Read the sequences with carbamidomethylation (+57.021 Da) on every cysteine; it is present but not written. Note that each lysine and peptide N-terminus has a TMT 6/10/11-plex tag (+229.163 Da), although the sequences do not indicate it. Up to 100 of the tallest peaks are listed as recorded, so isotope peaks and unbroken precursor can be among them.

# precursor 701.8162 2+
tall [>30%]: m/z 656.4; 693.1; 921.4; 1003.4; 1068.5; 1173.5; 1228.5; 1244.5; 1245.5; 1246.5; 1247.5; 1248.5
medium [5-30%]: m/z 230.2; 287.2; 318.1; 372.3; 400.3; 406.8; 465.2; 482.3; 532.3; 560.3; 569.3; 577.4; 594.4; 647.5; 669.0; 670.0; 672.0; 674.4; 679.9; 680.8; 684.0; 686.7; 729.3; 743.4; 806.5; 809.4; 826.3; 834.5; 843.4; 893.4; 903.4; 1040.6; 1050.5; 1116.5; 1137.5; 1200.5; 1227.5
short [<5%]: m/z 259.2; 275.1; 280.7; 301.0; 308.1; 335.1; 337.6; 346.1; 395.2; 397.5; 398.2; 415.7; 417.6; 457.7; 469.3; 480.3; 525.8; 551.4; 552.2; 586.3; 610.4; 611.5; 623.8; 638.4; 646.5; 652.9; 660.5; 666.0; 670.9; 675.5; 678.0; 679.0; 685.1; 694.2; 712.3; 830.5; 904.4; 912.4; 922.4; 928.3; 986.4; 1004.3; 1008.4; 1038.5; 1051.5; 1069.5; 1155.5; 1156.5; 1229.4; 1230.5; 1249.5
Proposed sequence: GICNCSFCR
Match probability: 99%
Mods: only the fixed ones; Precursor mass error: +1.7 ppm; Bond coverage: 8 of 8; Taxon: Homo sapiens; Precursor neutral mass: 1401.618 Da; Stretches of unproven order: none
Assigned peaks: a1 (259.2) | b1 (287.2) | y2-NH3 (318.1) | y2 (335.1) | a2 (372.3) | b2 (400.3) | y3-NH3 (465.2) | y3 (482.3) | a3 (532.3) | y4-NH3 (552.2) | b3 (560.3) | y4 (569.3) | b4-H2O (656.4) | b4 (674.4) | b4 isotope (675.5) | precursor-H2O++ (693.1) | y5-NH3 (712.3) | y5 (729.3) | a5 (806.5) | y6-NH3 (826.3) | b5 (834.5) | y6 (843.4) | a6 (893.4) | b6-H2O (903.4) | b6 (921.4) | b6 isotope (922.4) | y7-NH3 (986.4) | y7 (1003.4) | y7 isotope (1004.3) | b7-H2O (1050.5) | b7 (1068.5) | b7 isotope (1069.5) | y8 (1116.5) | a8 (1200.5) | b8 (1228.5) | b8 isotope (1229.4)

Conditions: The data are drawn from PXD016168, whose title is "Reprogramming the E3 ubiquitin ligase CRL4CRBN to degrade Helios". The sample material stems from Homo sapiens. Experimental condition: run type: fraction series; strain: Jurkat; material: cells; health: T-cell acute lymphoblastic leukemia cell line; time: 4 hours; tmt channels: vehicle (DMSO) x3, ALV1 1 µM, ALV2 1 µM; fraction: 7. Cleavage enzyme: trypsin. The instrument in this experiment was Orbitrap Fusion Lumos; ions were fragmented by CID. Fragment m/z values are accurate only to about 0.5.